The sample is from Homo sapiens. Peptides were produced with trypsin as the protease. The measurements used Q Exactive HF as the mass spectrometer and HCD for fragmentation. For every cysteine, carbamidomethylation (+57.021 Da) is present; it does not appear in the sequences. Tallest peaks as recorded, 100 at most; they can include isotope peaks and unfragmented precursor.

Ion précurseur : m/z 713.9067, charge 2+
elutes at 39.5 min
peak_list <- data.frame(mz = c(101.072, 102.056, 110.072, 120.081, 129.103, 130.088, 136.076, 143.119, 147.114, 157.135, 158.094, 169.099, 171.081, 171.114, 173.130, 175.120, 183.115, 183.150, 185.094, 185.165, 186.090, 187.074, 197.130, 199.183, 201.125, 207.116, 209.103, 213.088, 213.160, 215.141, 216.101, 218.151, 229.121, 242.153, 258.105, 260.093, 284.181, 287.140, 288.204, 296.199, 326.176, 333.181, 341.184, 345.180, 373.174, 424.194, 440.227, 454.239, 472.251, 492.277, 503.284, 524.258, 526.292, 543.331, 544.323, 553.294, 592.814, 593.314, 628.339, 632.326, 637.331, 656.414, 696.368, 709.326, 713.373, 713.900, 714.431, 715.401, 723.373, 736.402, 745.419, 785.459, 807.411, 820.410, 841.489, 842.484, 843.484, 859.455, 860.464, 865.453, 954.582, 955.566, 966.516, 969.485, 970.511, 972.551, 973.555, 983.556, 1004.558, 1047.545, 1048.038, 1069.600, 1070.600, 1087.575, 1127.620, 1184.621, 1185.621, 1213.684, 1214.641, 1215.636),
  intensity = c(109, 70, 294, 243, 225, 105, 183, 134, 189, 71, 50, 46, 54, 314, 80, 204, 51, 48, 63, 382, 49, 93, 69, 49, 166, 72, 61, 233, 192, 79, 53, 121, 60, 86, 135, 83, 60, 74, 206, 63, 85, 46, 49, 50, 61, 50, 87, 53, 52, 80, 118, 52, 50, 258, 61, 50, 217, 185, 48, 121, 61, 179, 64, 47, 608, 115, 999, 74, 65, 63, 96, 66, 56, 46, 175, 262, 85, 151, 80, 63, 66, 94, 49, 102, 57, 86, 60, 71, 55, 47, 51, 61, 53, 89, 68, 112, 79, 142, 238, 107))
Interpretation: VLSGDLGQ[Deamidated]LPTGIR (0.99)
Mods: deamidation on Q8; Formula: C62H107N17O21; Calculated monoisotopic mass: 1425.7827 Da; Share of listed intensity explained: 23%; Backbone bonds with an ion: 9 of 13; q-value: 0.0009; Protein: Phosphoenolpyruvate carboxykinase [GTP], mitochondrial (PCK2, Q16822); Location: 32-45; Taxon: Homo sapiens; Observed mass: 1425.799 Da
Annotation: a2 (185.17), y8 (842.48), y5 (543.33), y12 (1214.64), y2 (288.20), y1 (175.12), b2 (213.16), y6 (656.41), parent^2 (713.90), y12+i (1215.64), y9 (955.57), y8+i (843.48), y11 (1127.62), y7 (785.46), internal LSGD (373.17), b5-18 (454.24), b5 (472.25), y1-17 (158.09), y5-17 (526.29)